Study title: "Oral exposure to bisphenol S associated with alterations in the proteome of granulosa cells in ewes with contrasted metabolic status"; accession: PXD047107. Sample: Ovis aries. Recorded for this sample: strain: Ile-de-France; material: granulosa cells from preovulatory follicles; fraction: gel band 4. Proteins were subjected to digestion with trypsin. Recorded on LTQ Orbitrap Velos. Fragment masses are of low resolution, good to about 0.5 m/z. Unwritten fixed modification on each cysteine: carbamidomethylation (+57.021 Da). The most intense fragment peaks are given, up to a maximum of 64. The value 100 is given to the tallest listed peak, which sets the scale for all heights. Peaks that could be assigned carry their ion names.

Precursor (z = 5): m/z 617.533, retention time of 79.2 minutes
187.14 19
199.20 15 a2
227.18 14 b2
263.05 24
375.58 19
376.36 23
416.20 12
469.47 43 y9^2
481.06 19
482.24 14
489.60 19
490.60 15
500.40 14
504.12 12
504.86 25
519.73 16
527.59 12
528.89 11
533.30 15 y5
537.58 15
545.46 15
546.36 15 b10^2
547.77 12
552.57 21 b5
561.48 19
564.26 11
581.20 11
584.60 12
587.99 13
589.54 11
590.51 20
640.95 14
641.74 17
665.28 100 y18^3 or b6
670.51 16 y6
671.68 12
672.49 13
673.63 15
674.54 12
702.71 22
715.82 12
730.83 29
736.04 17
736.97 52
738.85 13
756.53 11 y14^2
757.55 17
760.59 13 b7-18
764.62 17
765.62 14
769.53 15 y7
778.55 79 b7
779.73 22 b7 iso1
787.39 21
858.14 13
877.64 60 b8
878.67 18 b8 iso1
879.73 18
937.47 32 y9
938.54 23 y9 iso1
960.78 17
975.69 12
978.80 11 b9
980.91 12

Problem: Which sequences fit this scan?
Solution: LLSHTLLVTLACHLPNDFTPAVHASLDK
Probability: 0.99